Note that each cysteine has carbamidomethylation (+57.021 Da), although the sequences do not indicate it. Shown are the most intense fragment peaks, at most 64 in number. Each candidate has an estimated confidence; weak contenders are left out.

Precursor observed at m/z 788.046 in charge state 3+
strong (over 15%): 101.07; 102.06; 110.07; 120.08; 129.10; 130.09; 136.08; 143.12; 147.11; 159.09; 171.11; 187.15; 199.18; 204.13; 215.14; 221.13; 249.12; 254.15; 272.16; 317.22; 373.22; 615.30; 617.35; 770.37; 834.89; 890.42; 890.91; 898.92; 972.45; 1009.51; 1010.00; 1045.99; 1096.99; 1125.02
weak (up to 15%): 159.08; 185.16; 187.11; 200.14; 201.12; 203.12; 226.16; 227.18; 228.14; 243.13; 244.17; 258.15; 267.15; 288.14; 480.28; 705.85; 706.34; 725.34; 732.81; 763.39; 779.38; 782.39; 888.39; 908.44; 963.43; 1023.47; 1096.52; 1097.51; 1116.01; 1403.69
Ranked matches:
#1 LGTFFQEEEMYRVDHYLGK - 0.99
PTMs: none | Chemical formula: C108H156N26O32S | Protein match: GDH/6PGL endoplasmic bifunctional protein (H6PD, O95479) | Residues: 190-208 | Protein's organism: Homo sapiens | Observed mass: 2361.116 Da
Identified fragments: immonium F = 120.08, y15^2 = 972.45, y1-H2O = 129.10, y1 = 147.11, y14^2 = 898.92, immonium Y = 136.08, y2 = 204.13, TF-CO internal = 221.13, y13^2 = 834.89, immonium H = 110.07, b3 = 272.16, b2 = 171.11, y16^2 = 1045.99, y5 = 617.35, y18^2 = 1125.02, y1-NH3 = 130.09, y3 = 317.22, b3-H2O = 254.15, y12^2 = 770.37, immonium Q = 101.07, immonium E = 102.06, a2 = 143.12, TF internal = 249.12, a3 = 244.17, y4 = 480.28, GT internal = 159.08, y11^2 = 705.85, y17^2 = 1096.52, y2-NH3 = 187.11

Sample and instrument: The biological material was derived from Homo sapiens. Sample conditions: method: Q Exactive, LC-MS/MS. Precursors were fragmented using HCD.